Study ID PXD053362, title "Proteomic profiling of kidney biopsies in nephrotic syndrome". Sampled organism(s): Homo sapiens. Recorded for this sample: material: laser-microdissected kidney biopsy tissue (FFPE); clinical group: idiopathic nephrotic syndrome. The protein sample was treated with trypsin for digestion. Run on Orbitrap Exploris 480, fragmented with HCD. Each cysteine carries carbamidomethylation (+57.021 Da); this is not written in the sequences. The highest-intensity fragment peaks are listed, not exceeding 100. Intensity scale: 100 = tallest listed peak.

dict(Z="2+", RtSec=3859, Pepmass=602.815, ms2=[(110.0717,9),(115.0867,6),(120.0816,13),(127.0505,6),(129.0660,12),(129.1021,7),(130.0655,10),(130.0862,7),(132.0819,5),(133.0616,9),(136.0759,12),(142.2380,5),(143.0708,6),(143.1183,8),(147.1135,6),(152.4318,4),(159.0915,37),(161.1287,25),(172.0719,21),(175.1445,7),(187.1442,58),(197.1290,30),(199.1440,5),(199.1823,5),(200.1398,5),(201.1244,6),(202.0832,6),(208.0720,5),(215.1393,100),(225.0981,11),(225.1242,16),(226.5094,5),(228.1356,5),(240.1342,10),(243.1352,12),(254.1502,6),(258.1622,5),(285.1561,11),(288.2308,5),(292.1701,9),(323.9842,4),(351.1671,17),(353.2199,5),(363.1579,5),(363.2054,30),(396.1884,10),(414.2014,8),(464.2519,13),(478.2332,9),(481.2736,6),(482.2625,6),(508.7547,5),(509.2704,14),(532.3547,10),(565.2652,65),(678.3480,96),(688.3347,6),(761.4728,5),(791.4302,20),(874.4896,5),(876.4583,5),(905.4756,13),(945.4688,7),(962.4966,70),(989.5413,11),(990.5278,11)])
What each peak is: none
Peptide: no reliable match
Observed mass: 1203.615 Da